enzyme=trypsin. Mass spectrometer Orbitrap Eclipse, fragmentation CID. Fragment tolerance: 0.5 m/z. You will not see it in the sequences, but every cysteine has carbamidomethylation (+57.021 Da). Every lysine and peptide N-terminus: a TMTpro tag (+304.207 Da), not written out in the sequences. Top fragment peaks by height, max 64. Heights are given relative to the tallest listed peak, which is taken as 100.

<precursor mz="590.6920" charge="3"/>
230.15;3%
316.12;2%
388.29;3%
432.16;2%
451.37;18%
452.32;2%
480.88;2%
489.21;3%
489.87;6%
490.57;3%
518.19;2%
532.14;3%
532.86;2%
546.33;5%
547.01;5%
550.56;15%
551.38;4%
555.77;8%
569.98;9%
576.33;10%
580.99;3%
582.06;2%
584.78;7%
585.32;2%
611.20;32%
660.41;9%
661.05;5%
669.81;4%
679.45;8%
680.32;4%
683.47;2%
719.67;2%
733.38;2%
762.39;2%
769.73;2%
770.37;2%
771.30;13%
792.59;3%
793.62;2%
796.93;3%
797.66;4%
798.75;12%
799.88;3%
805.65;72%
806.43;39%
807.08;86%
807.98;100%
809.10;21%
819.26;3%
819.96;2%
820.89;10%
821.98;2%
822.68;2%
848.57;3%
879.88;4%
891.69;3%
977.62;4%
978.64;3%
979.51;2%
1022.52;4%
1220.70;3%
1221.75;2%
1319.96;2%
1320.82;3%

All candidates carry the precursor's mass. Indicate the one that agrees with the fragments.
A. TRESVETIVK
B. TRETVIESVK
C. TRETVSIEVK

C
Looking at matched b and y ions, we get 6 for A, 11 for B and 13 for C.

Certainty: 99%
Ions assigned:
451.37 → y1
452.32 → y1 isotope
546.33 → b7^2+
550.56 → y2
551.38 → y2 isotope
611.20 → b8^2+
660.41 → b9^2+
679.45 → y3
680.32 → y3 isotope
891.69 → b5
1220.70 → b8
1221.75 → b8 isotope
1319.96 → b9